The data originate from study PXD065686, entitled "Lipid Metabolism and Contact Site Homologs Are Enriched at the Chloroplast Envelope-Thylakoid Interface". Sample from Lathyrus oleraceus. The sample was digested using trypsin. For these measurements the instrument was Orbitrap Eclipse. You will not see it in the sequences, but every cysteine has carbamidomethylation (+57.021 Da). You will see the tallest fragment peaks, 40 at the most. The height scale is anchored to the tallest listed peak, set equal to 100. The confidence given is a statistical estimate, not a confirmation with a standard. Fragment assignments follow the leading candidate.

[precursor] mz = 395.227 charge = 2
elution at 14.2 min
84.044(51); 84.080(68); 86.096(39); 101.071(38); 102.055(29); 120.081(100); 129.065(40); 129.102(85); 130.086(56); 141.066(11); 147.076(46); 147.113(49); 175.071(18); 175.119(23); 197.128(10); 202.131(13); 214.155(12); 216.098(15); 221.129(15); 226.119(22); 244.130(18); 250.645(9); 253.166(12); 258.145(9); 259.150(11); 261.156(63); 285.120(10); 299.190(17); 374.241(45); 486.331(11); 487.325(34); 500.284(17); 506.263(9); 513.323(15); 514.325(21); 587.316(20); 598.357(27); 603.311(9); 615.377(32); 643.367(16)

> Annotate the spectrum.
147.113: y1, 261.156: y2, 374.241: y3, 487.325: y4, 615.377: y5, 175.071: b2, 129.102: y1-H2O, 130.086: y1-NH3, 244.130: y2-NH3, 598.357: y5-NH3, 285.120: b3-H2O, 147.076: a2, 84.044: imm Q-NH3, 84.080: imm K-NH3, 86.096: imm L/I, 101.071: imm Q

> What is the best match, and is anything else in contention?
1) SSQILNK	0.99

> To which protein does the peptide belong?
ALBINO3-like protein 1 (KIW84_052808, A0A9D4WQV0, Pisum sativum), residues 303 to 309.

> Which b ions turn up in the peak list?
b2.